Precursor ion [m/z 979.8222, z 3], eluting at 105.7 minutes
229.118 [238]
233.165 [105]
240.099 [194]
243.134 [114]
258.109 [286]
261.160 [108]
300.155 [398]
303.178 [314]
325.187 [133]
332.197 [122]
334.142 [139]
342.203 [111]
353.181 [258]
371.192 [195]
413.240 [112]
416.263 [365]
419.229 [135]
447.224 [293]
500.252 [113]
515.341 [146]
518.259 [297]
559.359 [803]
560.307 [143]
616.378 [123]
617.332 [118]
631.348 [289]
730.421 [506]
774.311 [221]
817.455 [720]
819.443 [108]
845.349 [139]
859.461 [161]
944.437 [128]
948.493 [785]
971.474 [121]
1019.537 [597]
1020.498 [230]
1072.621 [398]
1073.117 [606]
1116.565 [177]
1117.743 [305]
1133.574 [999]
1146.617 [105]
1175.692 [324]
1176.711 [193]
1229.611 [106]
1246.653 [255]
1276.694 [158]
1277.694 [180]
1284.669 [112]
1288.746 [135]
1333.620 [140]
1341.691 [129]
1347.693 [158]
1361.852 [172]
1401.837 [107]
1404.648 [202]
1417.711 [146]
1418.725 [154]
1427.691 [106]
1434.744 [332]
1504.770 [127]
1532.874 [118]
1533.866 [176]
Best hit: LDAFLAVETDEEAVSTLNAMSNTVIQR
P(correct): 0.99
Formula: C125H205N33O46S; Theoretical neutral mass: 2936.4437 Da; Precursor mass error: +0.4 ppm; Protein match: Uncharacterized protein (Esi_0223_0035, D7FRY6)
Explained peaks:
229.118 [238] <b2>
233.165 [105] <int FL-CO>
240.099 [194] <unknown>
243.134 [114] <unknown>
258.109 [286] <unknown>
261.160 [108] <int FL>
300.155 [398] <b3>
303.178 [314] <y2>
325.187 [133] <unknown>
332.197 [122] <int AFL>
334.142 [139] <int DAF>
342.203 [111] <unknown>
353.181 [258] <unknown>
371.192 [195] <unknown>
413.240 [112] <int LAVE>
416.263 [365] <y3>
419.229 [135] <a4>
447.224 [293] <b4>
500.252 [113] <unknown>
515.341 [146] <unknown>
518.259 [297] <unknown>
559.359 [803] <unknown>
560.307 [143] <b5>
616.378 [123] <y5>
617.332 [118] <unknown>
631.348 [289] <b6>
730.421 [506] <b7>
774.311 [221] <unknown>
817.455 [720] <y7>
819.443 [108] <unknown>
845.349 [139] <unknown>
859.461 [161] <b8>
944.437 [128] <unknown>
948.493 [785] <y8>
971.474 [121] <unknown>
1019.537 [597] <y9>
1020.498 [230] <unknown>
1072.621 [398] <unknown>
1073.117 [606] <unknown>
1116.565 [177] <unknown>
1117.743 [305] <unknown>
1133.574 [999] <y10>
1146.617 [105] <unknown>
1175.692 [324] <unknown>
1176.711 [193] <unknown>
1229.611 [106] <unknown>
1246.653 [255] <y11>
1276.694 [158] <unknown>
1277.694 [180] <unknown>
1284.669 [112] <unknown>
1288.746 [135] <unknown>
1333.620 [140] <b12>
1341.691 [129] <unknown>
1347.693 [158] <y12>
1361.852 [172] <unknown>
1401.837 [107] <unknown>
1404.648 [202] <b13>
1417.711 [146] <y13-NH3>
1418.725 [154] <y13-NH3 13C>
1427.691 [106] <unknown>
1434.744 [332] <y13>
1504.770 [127] <unknown>
1532.874 [118] <unknown>
1533.866 [176] <unknown>

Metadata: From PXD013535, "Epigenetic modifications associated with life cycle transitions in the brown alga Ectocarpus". The sample derives from Ectocarpus siliculosus. Sample details: strain: Ec32; material: histones from isolated nuclei; extract: acid-extracted histones, SDS-PAGE gel band, protease digest. The digest was prepared with trypsin. Mass spectrometer: Q Exactive HF-X. Fragmentation method: HCD.